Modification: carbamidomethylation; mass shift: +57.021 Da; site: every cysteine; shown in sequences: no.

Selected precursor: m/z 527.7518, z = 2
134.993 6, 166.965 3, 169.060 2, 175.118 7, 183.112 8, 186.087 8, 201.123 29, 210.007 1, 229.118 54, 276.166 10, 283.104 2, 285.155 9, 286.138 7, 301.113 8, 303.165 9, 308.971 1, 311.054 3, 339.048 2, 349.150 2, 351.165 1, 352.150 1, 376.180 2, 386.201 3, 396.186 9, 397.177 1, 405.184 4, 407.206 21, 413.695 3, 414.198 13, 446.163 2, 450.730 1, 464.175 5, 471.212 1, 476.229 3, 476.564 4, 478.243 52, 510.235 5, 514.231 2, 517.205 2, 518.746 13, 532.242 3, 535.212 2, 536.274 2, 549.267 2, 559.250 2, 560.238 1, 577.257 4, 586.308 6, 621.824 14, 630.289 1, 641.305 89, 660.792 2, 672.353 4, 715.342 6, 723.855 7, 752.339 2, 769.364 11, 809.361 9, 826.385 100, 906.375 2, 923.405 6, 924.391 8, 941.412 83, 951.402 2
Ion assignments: y1 +R = 175.118, y2 +T = 276.166, y3 +M = 407.206, y4 +A = 478.243, y5 +Y = 641.305, y6 +Q = 769.364, y7 +G = 826.385, y7^2 = 413.695, y8 +D = 941.412, y8^2 = 471.212, b2 +ID = 229.118, b3 +G = 286.138, b4 +Q = 414.198, b5 +Y = 577.257, y6-NH3 = 752.339, y6-H2O^2 = 376.180, y7-NH3 = 809.361, y7-NH3^2 = 405.184, y8-H2O = 923.405, y8-NH3 = 924.391, b4-H2O = 396.186, b5-H2O = 559.250, b5-NH3 = 560.238, b6-H2O = 630.289, a2 = 201.123, a4 = 386.201, a5 = 549.267, p-H2O^2 = 518.746, int. GQ = 186.087, int. DGQ = 301.113, int. GQY = 349.150, int. DGQY = 464.175
Match: IDGQYAMTR 0.99
Modified residues: none; Formula: C44H71N13O15S; Calculated mass: 1053.4913 Da; Explained intensity: 83%; Protein: Catenin beta-1 (CTNNB1, P35222); Taxon: Homo sapiens; Observed mass: 1053.489 Da; Residues whose order the peaks leave open: none

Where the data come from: Derived from Homo sapiens. Fragmented using HCD.